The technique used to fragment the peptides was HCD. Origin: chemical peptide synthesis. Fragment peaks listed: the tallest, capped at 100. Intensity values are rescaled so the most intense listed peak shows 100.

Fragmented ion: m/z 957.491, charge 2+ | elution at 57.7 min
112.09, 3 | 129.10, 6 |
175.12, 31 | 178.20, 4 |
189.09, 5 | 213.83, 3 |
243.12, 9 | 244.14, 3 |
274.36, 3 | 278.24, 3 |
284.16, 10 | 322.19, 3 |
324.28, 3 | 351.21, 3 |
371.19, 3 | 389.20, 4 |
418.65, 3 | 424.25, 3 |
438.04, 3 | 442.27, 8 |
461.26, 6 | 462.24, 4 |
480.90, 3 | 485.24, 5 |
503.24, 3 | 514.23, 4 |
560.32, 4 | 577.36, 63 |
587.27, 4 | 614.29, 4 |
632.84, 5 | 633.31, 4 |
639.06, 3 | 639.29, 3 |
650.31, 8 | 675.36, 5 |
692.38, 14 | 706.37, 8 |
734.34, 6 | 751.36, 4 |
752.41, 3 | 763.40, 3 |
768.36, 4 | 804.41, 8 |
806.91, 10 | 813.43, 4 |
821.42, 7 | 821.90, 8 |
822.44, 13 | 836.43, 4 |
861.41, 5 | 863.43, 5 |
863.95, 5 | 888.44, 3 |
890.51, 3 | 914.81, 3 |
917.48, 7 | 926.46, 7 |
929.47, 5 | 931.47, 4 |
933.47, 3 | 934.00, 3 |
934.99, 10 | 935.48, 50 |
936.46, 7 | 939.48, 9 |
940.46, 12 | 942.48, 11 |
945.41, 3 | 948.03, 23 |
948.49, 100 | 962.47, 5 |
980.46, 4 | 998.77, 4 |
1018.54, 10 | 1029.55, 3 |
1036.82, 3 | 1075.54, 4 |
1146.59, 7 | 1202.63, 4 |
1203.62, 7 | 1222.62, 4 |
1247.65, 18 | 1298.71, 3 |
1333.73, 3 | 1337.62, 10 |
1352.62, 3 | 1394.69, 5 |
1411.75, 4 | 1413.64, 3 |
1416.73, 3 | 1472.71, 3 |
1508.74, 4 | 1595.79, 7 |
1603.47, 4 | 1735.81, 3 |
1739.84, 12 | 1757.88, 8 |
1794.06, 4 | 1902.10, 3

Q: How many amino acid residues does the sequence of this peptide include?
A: Residue count: 16.

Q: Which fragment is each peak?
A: 175.12 -> y_1 +R | 577.36 -> y_4 +VFR | 692.38 -> y_5 +D | 821.42 -> y_6 +E | 632.84 -> y_10(2+) | 1411.75 -> y_11 +F | 706.37 -> y_11(2+) | 763.40 -> y_12(2+) +N | 806.91 -> y_13(2+) +S | 863.43 -> y_14(2+) +L | 189.09 -> b_2 +ST | 389.20 -> b_4 +LS | 503.24 -> b_5 +N | 650.31 -> b_6 +F | 751.36 -> b_7 +T | 980.46 -> b_9 +QT | 1222.62 -> b_11 +LE | 1337.62 -> b_12 +D | 1739.84 -> b_15 +VFR | 461.26 -> y_3-17 | 560.32 -> y_4-17 | 675.36 -> y_5-17 | 804.41 -> y_6-17 | 917.48 -> y_7-17 | 1018.54 -> y_8-17 | 1146.59 -> y_9-17 | 1247.65 -> y_10-17 | 1394.69 -> y_11-17 | 1508.74 -> y_12-17 | 1595.79 -> y_13-17 | 284.16 -> b_3-18 | 371.19 -> b_4-18 | 485.24 -> b_5-18 | 734.34 -> b_7-17 | 861.41 -> b_8-18 | 962.47 -> b_9-18 | 1075.54 -> b_10-18 | 948.49 -> precursor-18(2+) | 112.09 -> R-17 immonium

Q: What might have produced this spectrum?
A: STLSNFTQTLEDVFRR
Confidence: 99%
Other contenders: none close